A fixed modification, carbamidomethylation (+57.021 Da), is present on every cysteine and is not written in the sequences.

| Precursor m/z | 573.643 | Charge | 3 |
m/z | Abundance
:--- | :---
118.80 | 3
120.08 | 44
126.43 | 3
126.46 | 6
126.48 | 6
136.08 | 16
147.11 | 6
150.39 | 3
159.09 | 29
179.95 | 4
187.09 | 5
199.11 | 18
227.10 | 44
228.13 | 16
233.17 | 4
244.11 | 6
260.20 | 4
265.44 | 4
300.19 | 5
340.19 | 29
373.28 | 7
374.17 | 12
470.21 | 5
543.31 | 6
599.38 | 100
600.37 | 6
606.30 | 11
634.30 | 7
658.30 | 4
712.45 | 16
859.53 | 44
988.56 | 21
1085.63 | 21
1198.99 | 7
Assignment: GGIYGWPEFLPELLK, probability 99%
Mods: none
Chemical formula: C85H123N17O21
Observed mass: 1717.907 Da
Residues the ladder does not order: G1-I3, Y4-W6, P11-E12
Identified fragments:
120.08: immonium F
136.08: immonium Y
147.11: y1
159.09: immonium W
199.11: PE-CO internal
227.10: PE internal
228.13: b3
244.11: GW internal
260.20: y2
300.19: y5^2
340.19: LPE internal
373.28: y3
374.17: PEF internal
543.31: y9^2
599.38: y5
606.30: a6
634.30: b6
712.45: y6
859.53: y7
988.56: y8
1085.63: y9

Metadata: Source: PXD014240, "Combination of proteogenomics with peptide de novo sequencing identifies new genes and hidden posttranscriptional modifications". Biological source: Sordaria macrospora. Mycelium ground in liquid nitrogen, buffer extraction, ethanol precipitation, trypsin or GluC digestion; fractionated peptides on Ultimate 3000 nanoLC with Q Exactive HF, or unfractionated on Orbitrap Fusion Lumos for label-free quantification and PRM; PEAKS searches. Sample details: strain: R19027 (wild type); genotype: wild type; genome: PRJNA391581; material: mycelium; time: 7 days; medium: BMM liquid medium; method: trypsin digestion, pH 8. For digestion, trypsin was used.